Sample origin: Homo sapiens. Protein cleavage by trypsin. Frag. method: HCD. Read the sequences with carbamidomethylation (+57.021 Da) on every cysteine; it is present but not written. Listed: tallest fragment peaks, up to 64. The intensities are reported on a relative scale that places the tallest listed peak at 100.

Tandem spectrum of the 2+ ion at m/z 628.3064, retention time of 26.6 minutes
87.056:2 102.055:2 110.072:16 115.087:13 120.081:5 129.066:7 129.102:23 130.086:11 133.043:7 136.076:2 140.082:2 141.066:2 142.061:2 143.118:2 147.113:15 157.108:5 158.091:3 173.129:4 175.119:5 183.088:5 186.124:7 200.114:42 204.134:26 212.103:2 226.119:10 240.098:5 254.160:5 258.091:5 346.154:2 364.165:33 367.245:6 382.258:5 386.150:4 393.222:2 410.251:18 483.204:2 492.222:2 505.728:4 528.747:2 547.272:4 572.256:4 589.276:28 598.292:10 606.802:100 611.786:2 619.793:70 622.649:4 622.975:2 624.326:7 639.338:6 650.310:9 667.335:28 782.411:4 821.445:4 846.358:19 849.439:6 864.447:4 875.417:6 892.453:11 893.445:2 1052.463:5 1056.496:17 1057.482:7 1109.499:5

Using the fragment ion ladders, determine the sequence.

From precursor m/z 628.3064 and charge 2+, the neutral mass comes to 1254.598 Da.

The y series goes from the C-terminus, and its starting value is water plus a proton (19.018):
y1 147.113: +128.095 = K
y2 204.134: +57.021 = G
y3 364.165: +160.031 = C(+57.02)
y4 492.222: +128.057 = Q
y5 589.276: +97.054 = P
y7 846.358: +257.082 = a gap that may be C(+57.02) + P, or E + Q (this step gives no order)
y9 1056.496: +210.138 = a gap that may be L/I + P (this step gives no order)
The last y ion falls 199.11 short of MH+, which corresponds to a gap that may be A + Q (this step gives no order)

b series | from N-terminus | start H+ (1.007):
b? 200.114: +199.107 = a gap that may be A + Q (this step gives no order)
b? 410.251: +210.137 = a gap that may be L/I + P (this step gives no order)
b? 667.335: +257.084 = a gap that may be C(+57.02) + P, or E + Q (this step gives no order)
b? 892.453: +225.118 = a gap that may be P + Q (this step gives no order)
b? 1109.499: +217.046 = a gap that may be C(+57.02) + G (this step gives no order)
Remaining mass between the last b ion and MH+ - H2O: 128.10 = K

What the steps support is (199.107 Da)(210.137 Da)(257.084 Da)PQCGK; they leave the rest open.

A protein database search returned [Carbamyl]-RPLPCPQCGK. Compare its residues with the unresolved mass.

199.107 Da is [Carbamyl]-R, whose residues add up to 199.107.
210.137 Da is PL, whose residues add up to 210.137.
257.084 Da is PC[Carbamidomethyl], whose residues add up to 257.083.
The whole peptide comes to 1254.596 Da, against 1254.598 measured.

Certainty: firm, 99%
Fragment annotation: parent-NH3++ 619.793; b1+ 200.114; y3+ 364.165; y5+ 589.276; b5+ 667.335; y2+ 204.134; y1-H2O+ 129.102; y7+ 846.358; b3+ 410.251; y9+ 1056.496; y1+ 147.113; y1-NH3+ 130.086; b7+ 892.453; PQ internal 226.119; b5-NH3+ 650.310; C(cam) immonium 133.043; y2-H2O+ 186.124; b7-NH3+ 875.417; a5+ 639.338; b9+ 1109.499; PC internal 258.091; a3+ 382.258; a7+ 864.447; CPQ internal 386.150; y9++ 528.747; y4+ 492.222; PCPQ internal 483.204; y3-H2O+ 346.154; b3-NH3+ 393.222